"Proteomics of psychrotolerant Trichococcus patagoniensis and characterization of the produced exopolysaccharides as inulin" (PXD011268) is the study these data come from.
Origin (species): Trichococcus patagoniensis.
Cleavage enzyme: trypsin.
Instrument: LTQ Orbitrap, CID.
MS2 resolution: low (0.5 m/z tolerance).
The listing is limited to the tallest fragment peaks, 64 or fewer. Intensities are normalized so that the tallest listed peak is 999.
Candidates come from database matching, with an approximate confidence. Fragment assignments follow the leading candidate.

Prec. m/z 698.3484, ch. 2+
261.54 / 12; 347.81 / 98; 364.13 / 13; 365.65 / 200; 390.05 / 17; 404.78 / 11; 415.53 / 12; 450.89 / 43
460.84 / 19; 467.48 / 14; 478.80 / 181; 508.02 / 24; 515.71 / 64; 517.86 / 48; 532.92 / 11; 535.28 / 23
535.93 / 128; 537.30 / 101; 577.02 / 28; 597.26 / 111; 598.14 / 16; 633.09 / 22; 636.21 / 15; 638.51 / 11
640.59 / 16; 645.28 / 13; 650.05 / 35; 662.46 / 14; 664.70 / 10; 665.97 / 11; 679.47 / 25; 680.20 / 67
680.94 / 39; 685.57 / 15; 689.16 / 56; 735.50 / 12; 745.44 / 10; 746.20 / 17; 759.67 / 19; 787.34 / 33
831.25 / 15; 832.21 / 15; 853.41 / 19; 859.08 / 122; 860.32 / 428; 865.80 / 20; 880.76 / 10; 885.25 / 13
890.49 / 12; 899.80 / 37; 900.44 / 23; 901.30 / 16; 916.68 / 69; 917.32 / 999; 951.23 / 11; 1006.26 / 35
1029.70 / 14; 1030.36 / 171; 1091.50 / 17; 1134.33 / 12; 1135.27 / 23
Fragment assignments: 537.30 -> y4; 650.05 -> y5; 860.32 -> y7; 917.32 -> y8; 1030.36 -> y9; 515.71 -> y9++; 597.26 -> y10++; 365.65 -> b3; 478.80 -> b4; 535.93 -> b5; 859.08 -> b8; 1006.26 -> b9; 1135.27 -> b10; 347.81 -> b3-H2O; 517.86 -> b5-H2O; 450.89 -> a4; 508.02 -> a5; 689.16 -> p-H2O++
Possible identities: {"DSYIGPLIM(+15.99)ENK": "99%"}
Modifications: oxidation on M9; Calculated monoisotopic mass: 1394.6752 Da; Precursor mass error: +5.1 ppm; Bond coverage: 8 of 11; Protein's organism: Trichococcus patagoniensis; Order taken from the database: D1-S2, P6-L7, N11-K12